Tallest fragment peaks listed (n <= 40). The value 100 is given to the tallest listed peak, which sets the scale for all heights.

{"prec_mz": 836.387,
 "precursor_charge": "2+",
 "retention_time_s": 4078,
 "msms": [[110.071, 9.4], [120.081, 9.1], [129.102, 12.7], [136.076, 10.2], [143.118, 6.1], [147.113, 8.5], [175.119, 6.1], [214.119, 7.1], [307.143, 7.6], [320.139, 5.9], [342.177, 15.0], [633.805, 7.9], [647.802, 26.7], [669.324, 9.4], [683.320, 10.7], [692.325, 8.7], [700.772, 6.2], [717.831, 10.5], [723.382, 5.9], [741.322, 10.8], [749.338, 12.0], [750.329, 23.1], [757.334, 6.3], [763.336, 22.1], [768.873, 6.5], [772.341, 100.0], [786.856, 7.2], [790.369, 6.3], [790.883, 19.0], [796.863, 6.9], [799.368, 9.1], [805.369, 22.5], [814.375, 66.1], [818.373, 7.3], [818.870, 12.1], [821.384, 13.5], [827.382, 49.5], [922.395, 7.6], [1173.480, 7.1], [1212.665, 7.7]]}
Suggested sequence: VNQIGSVTESIQAC[+57.0215]K, carrying a calcium ion in place of two protons (+37.947 Da) at an undetermined site 0.20; else VNQIGSVTESLQAC[+57.0215]K with a calcium ion in place of two protons (+37.947 Da); the site is not settled 0.20
Fragment annotation (best match): 129.102 y1-18 | 147.113 y1 | 214.119 b2 | 307.143 y2 | 342.177 b3 | 786.856 y14^2 | 827.382 prec-18^2

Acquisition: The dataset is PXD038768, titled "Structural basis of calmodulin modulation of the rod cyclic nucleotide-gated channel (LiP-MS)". The specimen is from Bos taurus. Sample conditions: material: rod outer segment membranes. Digestion enzyme: trypsin. MS instrument: Orbitrap Exploris 480 | fragmentation: HCD.